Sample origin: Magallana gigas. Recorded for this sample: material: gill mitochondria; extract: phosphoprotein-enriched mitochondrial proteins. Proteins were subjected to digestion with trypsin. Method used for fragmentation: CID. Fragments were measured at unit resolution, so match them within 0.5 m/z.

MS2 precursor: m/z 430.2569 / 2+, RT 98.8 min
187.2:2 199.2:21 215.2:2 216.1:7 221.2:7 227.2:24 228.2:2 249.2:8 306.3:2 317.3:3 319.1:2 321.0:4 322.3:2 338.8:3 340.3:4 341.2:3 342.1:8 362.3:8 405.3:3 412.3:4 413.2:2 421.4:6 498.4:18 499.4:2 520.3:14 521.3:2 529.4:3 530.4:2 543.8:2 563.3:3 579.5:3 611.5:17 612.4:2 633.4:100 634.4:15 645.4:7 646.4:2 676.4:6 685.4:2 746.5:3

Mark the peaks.
- 405.3: y3 +MVR
- 520.3: y4 +D
- 633.4: y5 +L
- 317.3: y5++
- 746.5: y6 +L
- 227.2: b2 +LL
- 340.3: b3 +L
- 685.4: b6 +DMV
- 199.2: a2
- 521.3: y4 isotope
- 634.4: y5 isotope

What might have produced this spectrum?
LLLDMVR [confident, 99%]